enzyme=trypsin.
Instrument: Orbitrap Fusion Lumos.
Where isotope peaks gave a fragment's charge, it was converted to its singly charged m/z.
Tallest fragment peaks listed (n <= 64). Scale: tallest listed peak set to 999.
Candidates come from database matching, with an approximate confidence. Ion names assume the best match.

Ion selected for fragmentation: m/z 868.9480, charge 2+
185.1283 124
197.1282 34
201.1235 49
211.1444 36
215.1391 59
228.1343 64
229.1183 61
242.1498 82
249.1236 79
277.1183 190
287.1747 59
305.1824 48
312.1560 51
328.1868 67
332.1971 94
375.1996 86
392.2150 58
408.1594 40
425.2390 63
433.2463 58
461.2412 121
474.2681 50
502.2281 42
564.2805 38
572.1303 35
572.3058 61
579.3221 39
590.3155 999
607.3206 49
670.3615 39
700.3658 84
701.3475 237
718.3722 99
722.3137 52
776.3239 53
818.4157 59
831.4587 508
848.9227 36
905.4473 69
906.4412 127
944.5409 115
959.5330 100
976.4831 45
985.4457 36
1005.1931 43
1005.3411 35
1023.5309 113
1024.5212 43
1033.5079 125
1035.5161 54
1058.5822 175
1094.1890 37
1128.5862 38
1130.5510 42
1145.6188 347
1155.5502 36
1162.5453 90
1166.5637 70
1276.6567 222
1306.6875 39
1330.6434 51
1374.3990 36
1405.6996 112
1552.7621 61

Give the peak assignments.
ion	m/z
y3+ +SAK	305.1824
y4+ +S	392.2150
y6+ +PT	590.3155
y7+ +Q	718.3722
y8+ +L	831.4587
y9+ +I	944.5409
y10+ +N	1058.5822
y11+ +S	1145.6188
y12+ +M	1276.6567
y13+ +E	1405.6996
y14+ +F	1552.7621
b2+ +AI	185.1283
b3+ +F	332.1971
b4+ +E	461.2412
b8+	906.4412
y2-NH3+	201.1235
y3-H2O+	287.1747
y6-H2O+	572.3058
y7-H2O+	700.3658
y7-NH3+	701.3475
y11-NH3+	1128.5862
b7-NH3+	776.3239
b10-NH3+	1130.5510
a4+	433.2463
int(NI)	228.1343
int(LQ)	242.1498
int(FE-CO)	249.1236
int(FE)	277.1183
int(FEM)	408.1594

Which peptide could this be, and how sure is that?
* AIFEMSNILQPTSSAK (prob. 99%)

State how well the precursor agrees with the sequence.
Calculation gives m/z 868.9480, hence an error of 0.0 ppm.

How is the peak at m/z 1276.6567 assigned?
The signal at m/z 1276.6567 corresponds to y12+, namely the last 12 residues (MSNILQPTSSAK), charge 1+.

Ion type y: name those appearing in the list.
y3, y4, y6, y7, y8, y9, y10, y11, y12, y13 and y14.

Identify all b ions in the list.
b2, b3, b4 and b8.